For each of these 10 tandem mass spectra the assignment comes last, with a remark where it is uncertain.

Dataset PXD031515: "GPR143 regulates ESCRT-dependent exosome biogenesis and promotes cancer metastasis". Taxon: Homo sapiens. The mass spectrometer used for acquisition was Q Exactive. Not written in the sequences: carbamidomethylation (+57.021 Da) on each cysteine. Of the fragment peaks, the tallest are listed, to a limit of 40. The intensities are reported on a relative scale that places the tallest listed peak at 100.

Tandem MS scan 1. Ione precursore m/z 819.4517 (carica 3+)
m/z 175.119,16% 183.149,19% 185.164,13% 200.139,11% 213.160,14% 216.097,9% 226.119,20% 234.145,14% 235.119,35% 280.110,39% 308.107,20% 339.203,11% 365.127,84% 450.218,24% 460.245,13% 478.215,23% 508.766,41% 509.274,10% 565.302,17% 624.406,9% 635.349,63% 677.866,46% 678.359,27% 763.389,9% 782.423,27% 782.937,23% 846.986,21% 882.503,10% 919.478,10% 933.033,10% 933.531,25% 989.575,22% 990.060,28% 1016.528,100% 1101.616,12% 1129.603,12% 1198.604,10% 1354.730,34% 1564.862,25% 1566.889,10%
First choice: CFGILTAKPIPQIPHFPVYTR selected as M+1
Posterior probability: 0.99
Other possibilities: -
Modified residues: only the fixed ones
Monoisotopic mass: 2454.3246 Da
Matched intensity: 87%
Organism: Homo sapiens
Precursor neutral mass: 2455.333 Da (M+1 peak)
Residues whose order the peaks leave open: C1-F2, P9-I10, P11-Q12, P17-T20
Fragment ions: 175.119 [y1] | 200.139 [internal AK] | 226.119 [internal PQ] | 235.119 [internal PH] | 280.110 [a2] | 308.107 [b2] | 339.203 [internal IPQ] | 365.127 [b3] | 450.218 [a4] | 460.245 [y7^2] | 478.215 [b4] | 508.766 [y8^2] | 509.274 [y8^2 isotope] | 565.302 [y9^2] | 635.349 [y5] | 677.866 [y11^2] | 678.359 [y11^2 isotope] | 763.389 [b7] | 782.423 [y6] | 782.937 [y13^2] | 846.986 [y14^2] | 882.503 [y15^2] | 919.478 [y7] | 933.033 [y16^2] | 933.531 [y16^2 isotope] | 989.575 [y17^2] | 1016.528 [y8] | 1101.616 [b10] | 1129.603 [y9] | 1354.730 [y11] | 1564.862 [y13]

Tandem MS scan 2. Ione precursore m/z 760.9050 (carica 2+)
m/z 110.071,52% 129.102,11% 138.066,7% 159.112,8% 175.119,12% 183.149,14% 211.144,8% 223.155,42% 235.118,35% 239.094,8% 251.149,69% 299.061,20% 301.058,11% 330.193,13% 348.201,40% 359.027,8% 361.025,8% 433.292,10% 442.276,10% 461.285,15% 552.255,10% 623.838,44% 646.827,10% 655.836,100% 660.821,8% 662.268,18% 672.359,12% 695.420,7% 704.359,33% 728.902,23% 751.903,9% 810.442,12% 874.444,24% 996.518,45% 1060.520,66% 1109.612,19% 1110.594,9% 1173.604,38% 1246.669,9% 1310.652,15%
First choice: LPHLWDAM[Oxidation]VGPLR
Posterior probability: 0.99
Other possibilities: -
Modified residues: oxidation on M8
Monoisotopic mass: 1519.7970 Da
Matched intensity: 87%
Organism: Homo sapiens
Precursor neutral mass: 1519.795 Da
Residues whose order the peaks leave open: D6-V9, G10-L12
Fragment ions: 110.071 [immonium H] | 175.119 [y1] | 183.149 [a2] | 211.144 [b2] | 223.155 [internal HL-CO] | 235.118 [internal PH] | 251.149 [internal HL] | 330.193 [b3-H2O] | 348.201 [b3] | 433.292 [a4] | 442.276 [y4] | 461.285 [b4] | 552.255 [internal HLWD] | 623.838 [y11-CH4SO^2] | 646.827 [y11-H2O^2] | 655.836 [y11^2] | 672.359 [y12-CH4SO^2] | 695.420 [y7-CH4SO] | 704.359 [y12^2] | 728.902 [parent-CH4SO^2] | 751.903 [parent-H2O^2] | 810.442 [y8-CH4SO] | 874.444 [y8] | 996.518 [y9-CH4SO] | 1060.520 [y9] | 1109.612 [y10-CH4SO] | 1173.604 [y10] | 1246.669 [y11-CH4SO] | 1310.652 [y11]

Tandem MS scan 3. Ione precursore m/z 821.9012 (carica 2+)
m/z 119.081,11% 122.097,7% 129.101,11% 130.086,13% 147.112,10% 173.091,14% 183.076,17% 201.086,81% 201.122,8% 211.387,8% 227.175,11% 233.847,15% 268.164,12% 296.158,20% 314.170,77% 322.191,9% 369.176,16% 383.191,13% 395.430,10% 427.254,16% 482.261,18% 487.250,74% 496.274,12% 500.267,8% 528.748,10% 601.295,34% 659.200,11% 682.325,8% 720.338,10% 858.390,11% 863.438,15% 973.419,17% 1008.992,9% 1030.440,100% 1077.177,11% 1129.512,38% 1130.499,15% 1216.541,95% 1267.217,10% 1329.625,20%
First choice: no peptide assigned
Precursor neutral mass: 1641.788 Da

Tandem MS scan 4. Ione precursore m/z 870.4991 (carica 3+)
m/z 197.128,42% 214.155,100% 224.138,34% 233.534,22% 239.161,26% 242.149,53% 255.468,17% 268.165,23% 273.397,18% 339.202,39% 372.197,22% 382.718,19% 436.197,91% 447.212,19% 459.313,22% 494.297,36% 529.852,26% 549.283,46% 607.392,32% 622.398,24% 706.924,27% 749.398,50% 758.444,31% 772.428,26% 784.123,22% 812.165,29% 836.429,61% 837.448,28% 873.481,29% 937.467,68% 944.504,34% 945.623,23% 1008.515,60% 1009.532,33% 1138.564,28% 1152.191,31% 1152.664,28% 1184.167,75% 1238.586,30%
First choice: unknown
Precursor neutral mass: 2608.475 Da

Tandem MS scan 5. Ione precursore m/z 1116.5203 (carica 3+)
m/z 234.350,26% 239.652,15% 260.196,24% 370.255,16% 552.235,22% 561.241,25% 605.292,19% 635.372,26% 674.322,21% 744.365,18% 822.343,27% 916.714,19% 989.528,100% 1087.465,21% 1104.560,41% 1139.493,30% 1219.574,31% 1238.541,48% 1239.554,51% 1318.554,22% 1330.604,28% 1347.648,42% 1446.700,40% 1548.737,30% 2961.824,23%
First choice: no peptide assigned
Precursor neutral mass: 3346.539 Da

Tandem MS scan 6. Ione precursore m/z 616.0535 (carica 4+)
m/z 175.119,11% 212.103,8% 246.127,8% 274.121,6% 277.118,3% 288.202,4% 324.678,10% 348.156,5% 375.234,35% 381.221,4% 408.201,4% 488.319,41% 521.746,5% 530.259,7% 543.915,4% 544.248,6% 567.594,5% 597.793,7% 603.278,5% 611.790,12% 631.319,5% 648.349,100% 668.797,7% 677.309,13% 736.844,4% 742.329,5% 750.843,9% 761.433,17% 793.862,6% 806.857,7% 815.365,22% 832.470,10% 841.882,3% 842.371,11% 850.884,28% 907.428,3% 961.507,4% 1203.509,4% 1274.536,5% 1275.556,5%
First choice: NPSKPHFNHYMFEAICLSIR
Posterior probability: 0.99
Other possibilities: -
Modified residues: only the fixed ones
Monoisotopic mass: 2460.1831 Da
Matched intensity: 93%
Organism: Homo sapiens
Precursor neutral mass: 2460.185 Da
Residues whose order the peaks leave open: N1-P2, S3-H9
Fragment ions: 175.119 [y1] | 212.103 [b2] | 246.127 [internal IC-CO] | 274.121 [internal IC] | 277.118 [internal FE] | 288.202 [y2] | 324.678 [y5^2] | 348.156 [internal FEA] | 375.234 [y3] | 381.221 [y6^2] | 488.319 [y4] | 521.746 [b9-NH3^2] | 530.259 [b9^2] | 543.915 [b13^3] | 544.248 [b13^3 isotope] | 567.594 [b14^3] | 603.278 [b10-NH3^2] | 611.790 [b10^2] | 631.319 [y5-NH3] | 648.349 [y5] | 668.797 [b11-NH3^2] | 677.309 [b11^2] | 742.329 [b12-NH3^2] | 750.843 [b12^2] | 761.433 [y6] | 806.857 [b13-NH3^2] | 815.365 [b13^2] | 832.470 [y7] | 841.882 [b14-H2O^2] | 842.371 [b14-NH3^2] | 850.884 [b14^2] | 907.428 [b15^2] | 961.507 [y8]

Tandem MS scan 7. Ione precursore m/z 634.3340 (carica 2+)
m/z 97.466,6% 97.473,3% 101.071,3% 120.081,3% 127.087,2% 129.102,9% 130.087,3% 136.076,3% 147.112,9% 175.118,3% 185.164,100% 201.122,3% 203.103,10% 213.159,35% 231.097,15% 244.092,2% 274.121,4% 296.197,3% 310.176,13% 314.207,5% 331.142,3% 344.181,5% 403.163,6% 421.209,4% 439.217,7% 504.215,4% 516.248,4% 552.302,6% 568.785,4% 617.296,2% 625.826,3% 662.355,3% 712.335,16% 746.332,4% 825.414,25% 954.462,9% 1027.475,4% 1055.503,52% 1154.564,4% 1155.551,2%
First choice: LVTELCLEYK
Posterior probability: 0.99
Other possibilities: -
Modified residues: only the fixed ones
Monoisotopic mass: 1266.6530 Da
Matched intensity: 91%
Organism: Homo sapiens
Precursor neutral mass: 1266.653 Da
Residues whose order the peaks leave open: none
Fragment ions: 129.102 [y1-H2O] | 130.087 [y1-NH3] | 136.076 [immonium Y] | 147.112 [y1] | 185.164 [a2] | 201.122 [internal VT] | 203.103 [internal TE-CO] | 213.159 [b2] | 231.097 [internal TE] | 274.121 [internal LC] | 296.197 [b3-H2O] | 310.176 [y2] | 314.207 [b3] | 344.181 [internal TEL] | 403.163 [internal ELC] | 421.209 [y3-H2O] | 439.217 [y3] | 504.215 [internal TELC] | 516.248 [internal ELCL] | 552.302 [y4] | 568.785 [y9-H2O^2] | 625.826 [parent-NH3^2] | 712.335 [y5] | 825.414 [y6] | 954.462 [y7] | 1055.503 [y8] | 1154.564 [y9] | 1155.551 [y9 isotope]

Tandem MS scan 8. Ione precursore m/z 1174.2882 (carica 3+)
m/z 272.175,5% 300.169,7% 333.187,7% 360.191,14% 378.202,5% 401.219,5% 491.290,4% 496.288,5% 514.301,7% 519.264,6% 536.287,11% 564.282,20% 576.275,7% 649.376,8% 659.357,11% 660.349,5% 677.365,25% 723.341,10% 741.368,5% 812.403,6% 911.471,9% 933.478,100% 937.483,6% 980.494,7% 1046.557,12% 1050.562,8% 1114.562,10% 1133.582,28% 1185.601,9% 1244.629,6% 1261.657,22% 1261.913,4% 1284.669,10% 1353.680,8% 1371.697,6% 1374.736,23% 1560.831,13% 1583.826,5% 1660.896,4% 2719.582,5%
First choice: none found
Precursor neutral mass: 3519.843 Da

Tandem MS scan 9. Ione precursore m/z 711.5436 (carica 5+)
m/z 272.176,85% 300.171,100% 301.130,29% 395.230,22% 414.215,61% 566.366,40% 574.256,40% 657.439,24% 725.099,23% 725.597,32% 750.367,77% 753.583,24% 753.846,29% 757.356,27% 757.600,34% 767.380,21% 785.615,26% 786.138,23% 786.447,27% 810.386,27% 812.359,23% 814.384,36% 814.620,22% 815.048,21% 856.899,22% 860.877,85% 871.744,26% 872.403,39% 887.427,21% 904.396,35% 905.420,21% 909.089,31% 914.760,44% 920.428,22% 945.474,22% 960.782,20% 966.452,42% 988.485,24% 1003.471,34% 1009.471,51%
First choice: none found
Precursor neutral mass: 3552.682 Da

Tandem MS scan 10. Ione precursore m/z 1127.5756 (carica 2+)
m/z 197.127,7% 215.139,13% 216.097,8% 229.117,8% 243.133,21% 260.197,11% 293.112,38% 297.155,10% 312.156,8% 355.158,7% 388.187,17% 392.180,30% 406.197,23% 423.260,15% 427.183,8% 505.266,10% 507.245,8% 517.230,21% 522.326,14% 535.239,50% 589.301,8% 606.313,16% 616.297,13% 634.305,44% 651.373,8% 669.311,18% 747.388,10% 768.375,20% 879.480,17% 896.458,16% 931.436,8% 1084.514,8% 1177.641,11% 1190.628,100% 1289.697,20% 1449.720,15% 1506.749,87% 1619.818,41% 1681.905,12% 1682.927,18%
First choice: ELYEVIGCVPVDDLEVYLK selected as M+1
Posterior probability: 0.99
Other possibilities: -
Modified residues: only the fixed ones
Monoisotopic mass: 2252.1286 Da
Matched intensity: 85%
Organism: Homo sapiens
Precursor neutral mass: 2253.137 Da (M+1 peak)
Residues whose order the peaks leave open: E1-L2, P10-D12, D13-L14, L18-K19
Fragment ions: 197.127 [internal VP] | 215.139 [a2] | 229.117 [internal EV] | 243.133 [b2] | 260.197 [y2] | 293.112 [internal YE] | 312.156 [internal PVD] | 388.187 [b3-H2O] | 392.180 [internal YEV] | 406.197 [b3] | 423.260 [y3] | 427.183 [internal PVDD] | 505.266 [internal LYEV] | 507.245 [a4] | 517.230 [b4-H2O] | 522.326 [y4] | 535.239 [b4] | 606.313 [a5] | 616.297 [b5-H2O] | 634.305 [b5] | 651.373 [y5] | 669.311 [internal PVDDLE] | 747.388 [b6] | 879.480 [y7] | 1190.628 [y10] | 1289.697 [y11] | 1449.720 [y12] | 1506.749 [y13] | 1619.818 [y14]